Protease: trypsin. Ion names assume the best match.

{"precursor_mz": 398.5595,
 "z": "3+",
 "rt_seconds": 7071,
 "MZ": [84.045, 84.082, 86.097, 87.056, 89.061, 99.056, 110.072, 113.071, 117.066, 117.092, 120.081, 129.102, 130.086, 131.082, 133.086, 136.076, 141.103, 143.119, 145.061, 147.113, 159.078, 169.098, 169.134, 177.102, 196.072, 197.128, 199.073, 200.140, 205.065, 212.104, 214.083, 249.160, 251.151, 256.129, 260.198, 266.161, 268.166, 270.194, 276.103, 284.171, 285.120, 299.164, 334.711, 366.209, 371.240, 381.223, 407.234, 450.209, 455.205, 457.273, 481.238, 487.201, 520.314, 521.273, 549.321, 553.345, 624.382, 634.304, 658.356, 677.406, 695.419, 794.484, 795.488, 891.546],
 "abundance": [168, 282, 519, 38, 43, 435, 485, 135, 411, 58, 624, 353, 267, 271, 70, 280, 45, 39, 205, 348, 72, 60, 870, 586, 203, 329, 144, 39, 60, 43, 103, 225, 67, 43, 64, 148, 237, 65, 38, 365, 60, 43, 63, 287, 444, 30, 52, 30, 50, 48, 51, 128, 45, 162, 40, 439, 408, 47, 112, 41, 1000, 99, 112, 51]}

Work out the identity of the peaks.
147.113 y(1) +K, 284.171 y(2) +H, 553.345 y(5) +GVI, 624.382 y(6) +A, 695.419 y(7) +A, 794.484 y(8) +V, 891.546 y(9) +P, 145.061 b(2) +GS, 129.102 y(1)-H2O, 130.086 y(1)-NH3, 266.161 y(2)-H2O, 214.083 b(3)-H2O, 285.120 b(4)-H2O, 481.238 b(6)-H2O, 117.066 a(2), 256.129 int(SAP), 268.166 int(APV), 84.082 imm(K-NH3), 86.097 imm(L/I), 110.072 imm(H)

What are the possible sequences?
GSSAPVAAGVIHK
Conf.: secure, 99%

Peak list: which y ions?
y1, y2, y5, y6, y7, y8 and y9.